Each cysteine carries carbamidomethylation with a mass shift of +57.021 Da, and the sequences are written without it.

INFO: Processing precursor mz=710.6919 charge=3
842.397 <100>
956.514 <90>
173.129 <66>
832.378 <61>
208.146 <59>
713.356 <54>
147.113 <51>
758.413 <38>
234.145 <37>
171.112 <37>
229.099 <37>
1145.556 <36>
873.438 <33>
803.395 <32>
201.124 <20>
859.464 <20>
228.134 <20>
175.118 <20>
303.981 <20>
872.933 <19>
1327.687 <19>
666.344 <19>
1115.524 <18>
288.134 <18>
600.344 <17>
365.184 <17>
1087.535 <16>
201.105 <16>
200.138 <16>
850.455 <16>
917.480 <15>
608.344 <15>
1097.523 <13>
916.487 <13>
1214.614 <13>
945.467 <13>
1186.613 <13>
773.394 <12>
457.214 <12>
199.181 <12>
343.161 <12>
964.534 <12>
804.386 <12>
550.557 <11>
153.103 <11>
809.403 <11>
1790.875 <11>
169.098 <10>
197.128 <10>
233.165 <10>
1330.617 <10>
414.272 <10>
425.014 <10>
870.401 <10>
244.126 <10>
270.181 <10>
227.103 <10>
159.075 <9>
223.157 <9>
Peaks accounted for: 147.11 -> y1; 234.15 -> y2; 365.18 -> y3; 666.34 -> y6; 803.40 -> y7; 916.49 -> y8; 228.13 -> b2; 713.36 -> b6; 842.40 -> b7; 1115.52 -> b10; 1214.61 -> b11; 1327.69 -> b12; 1097.52 -> b10-H2O; 200.14 -> a2; 1087.54 -> a10
ID: NLRDVDEVSSVLHTSIMSK
Confidence: 99%
Modified residues: none
Chemical formula: C89H152N26O32S
Intensity explained: 32%
Backbone bonds with an ion: 10 of 18
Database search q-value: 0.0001
From protein: T-complex protein 1 subunit theta (CCT8, A0ABI7Y1X6)
Position in protein: 153-171

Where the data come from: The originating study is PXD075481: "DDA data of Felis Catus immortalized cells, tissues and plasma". Sample source (organism): Felis catus. Tissue homogenized in 8 M urea, reduced (TCEP), alkylated (iodoacetamide), trypsin digested, C18 cleaned; nanoLC DDA on Q Exactive HF, mostly 4 h gradients, three replicate runs per tissue. Experimental condition: material: brain tissue; health: healthy. Enzymatic digestion was performed using trypsin. For these measurements the instrument was Q Exactive HF and fragmentation was done by HCD.